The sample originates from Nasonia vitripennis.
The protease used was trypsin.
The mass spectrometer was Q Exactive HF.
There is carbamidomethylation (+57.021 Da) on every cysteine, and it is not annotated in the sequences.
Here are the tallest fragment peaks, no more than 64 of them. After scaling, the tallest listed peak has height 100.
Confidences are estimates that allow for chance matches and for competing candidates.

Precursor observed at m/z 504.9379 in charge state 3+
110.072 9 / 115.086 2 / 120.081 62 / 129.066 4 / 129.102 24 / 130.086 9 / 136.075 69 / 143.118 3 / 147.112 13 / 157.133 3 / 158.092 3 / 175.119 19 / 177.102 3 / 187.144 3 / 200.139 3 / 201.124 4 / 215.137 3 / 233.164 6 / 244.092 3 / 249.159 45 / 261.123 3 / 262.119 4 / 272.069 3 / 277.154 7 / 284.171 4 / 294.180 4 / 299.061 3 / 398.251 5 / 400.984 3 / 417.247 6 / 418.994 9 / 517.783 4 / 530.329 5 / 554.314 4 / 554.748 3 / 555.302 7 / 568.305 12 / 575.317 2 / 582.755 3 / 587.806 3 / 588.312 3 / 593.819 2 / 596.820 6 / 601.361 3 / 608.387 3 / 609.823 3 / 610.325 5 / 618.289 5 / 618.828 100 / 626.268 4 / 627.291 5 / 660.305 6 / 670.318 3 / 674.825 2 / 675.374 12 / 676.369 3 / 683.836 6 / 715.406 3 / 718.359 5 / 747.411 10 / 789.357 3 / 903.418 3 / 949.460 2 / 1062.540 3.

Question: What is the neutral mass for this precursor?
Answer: Mass (neutral) 1511.792 Da, computed as (m/z − 1.00728) × 3.

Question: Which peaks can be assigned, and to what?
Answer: y1 (175.119) | y6 (747.411) | y8²⁺ (517.783) | y9²⁺ (568.305) | y10²⁺ (618.828) | y11²⁺ (675.374) | b2 (277.154) | y1-NH3 (158.092) | y10-H2O²⁺ (609.823) | a2 (249.159) | internal IT-CO (187.144) | internal IT (215.137) | immonium Y (136.075)

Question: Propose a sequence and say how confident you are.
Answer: YITTMRPQYALR
Confidence: 99%
Runners-up: none
Probable co-eluting peptide: QRIPITSNAIIER (3+, m/z 504.30): b3 (398.251) | y3 (417.247) | y4 (530.329) | b5 (608.387) | y6 (715.406)